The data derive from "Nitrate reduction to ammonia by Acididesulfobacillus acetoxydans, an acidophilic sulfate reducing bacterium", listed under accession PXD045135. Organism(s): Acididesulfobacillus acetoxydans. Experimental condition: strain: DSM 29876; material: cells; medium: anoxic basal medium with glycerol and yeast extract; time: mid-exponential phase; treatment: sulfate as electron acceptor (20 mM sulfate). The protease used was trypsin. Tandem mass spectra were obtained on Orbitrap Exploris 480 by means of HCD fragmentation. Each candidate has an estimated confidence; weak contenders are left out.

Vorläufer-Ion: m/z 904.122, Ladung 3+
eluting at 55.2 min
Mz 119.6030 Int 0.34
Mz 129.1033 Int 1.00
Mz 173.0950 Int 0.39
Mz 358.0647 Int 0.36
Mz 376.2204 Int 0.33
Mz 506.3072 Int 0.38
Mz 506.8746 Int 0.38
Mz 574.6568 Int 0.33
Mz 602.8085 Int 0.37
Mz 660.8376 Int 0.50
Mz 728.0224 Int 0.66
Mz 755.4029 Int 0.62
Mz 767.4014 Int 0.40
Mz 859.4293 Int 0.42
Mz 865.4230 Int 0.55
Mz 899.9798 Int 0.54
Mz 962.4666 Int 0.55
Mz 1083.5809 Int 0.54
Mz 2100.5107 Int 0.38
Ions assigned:
- 755.40: b7
- 602.81: b11++
- 962.47: b17++
Leading candidate: ISRDPSVKGYTDVDQMMKELLADV
Estimated probability: 0.60
Neutral mass: 2709.344 Da